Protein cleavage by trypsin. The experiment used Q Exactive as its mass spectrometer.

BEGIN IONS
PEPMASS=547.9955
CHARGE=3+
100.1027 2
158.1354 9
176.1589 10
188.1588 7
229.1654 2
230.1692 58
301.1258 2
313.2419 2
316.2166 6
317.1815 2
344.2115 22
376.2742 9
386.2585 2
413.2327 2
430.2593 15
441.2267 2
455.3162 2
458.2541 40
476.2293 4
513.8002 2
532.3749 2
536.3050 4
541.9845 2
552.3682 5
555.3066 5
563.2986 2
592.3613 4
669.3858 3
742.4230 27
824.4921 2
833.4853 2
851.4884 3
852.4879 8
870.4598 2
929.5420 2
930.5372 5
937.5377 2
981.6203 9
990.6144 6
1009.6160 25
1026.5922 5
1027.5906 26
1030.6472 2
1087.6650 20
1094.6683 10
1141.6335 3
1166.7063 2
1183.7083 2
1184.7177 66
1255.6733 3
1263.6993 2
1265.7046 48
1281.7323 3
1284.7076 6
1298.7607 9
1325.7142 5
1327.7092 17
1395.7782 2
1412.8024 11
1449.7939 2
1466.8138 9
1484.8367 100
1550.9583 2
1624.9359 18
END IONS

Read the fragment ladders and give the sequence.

Taking the precursor at m/z 547.9955 with its charge of 3+, we get a neutral mass of 1640.965 Da.

y series, C-terminal residue first, counted from water plus a proton (19.018):
y1 376.2742: +357.2564 = K(+229.16)
y2 536.3050: +160.0308 = C(+57.02)
y4 990.6144: +454.3094 = maybe K(+229.16) + P; order not shown
y5 1087.6650: +97.0506 = P
y6 1184.7177: +97.0527 = P
y7 1298.7607: +114.0430 = N
Spacing between the final y ion and MH+: 343.21 = N with the terminal +229.16

Reading the b ions from the N-terminus, with a proton (1.007) as the start:
b1 344.2115: +343.2042 = N with the terminal +229.16
b2 458.2541: +114.0426 = N
b3 555.3066: +97.0525 = P
b5 1009.6160: +454.3094 = maybe K(+229.16) + P; order not shown
Going from the last b ion to the whole peptide (MH+ minus water): 614.35 = an unresolved gap

b 1009.6160 plus y 990.6144 differs from the neutral mass plus two protons by 357.25 = K(+229.16)
b 1009.6160 plus y 536.3050 differs from the neutral mass plus two protons by 97.06 = P

Answer: the peptide is (tmt)-NNPPK(tmt)PC(cam)K(tmt), with calculated mass 1640.964 Da.

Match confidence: very strong, 99%
Marked peaks: whole tag = 230.1692, a1 = 316.2166, y3(2+) = 317.1815, b1 = 344.2115, y1 = 376.2742, a2 = 430.2593, b2-17 = 441.2267, b2 = 458.2541, y2 = 536.3050, p-18(3+) = 541.9845, int(PPK(tmt)) = 552.3682, b3 = 555.3066, a5 = 981.6203, y4 = 990.6144, b5 = 1009.6160, y5 = 1087.6650, y6 = 1184.7177, y7-17 = 1281.7323, y7 = 1298.7607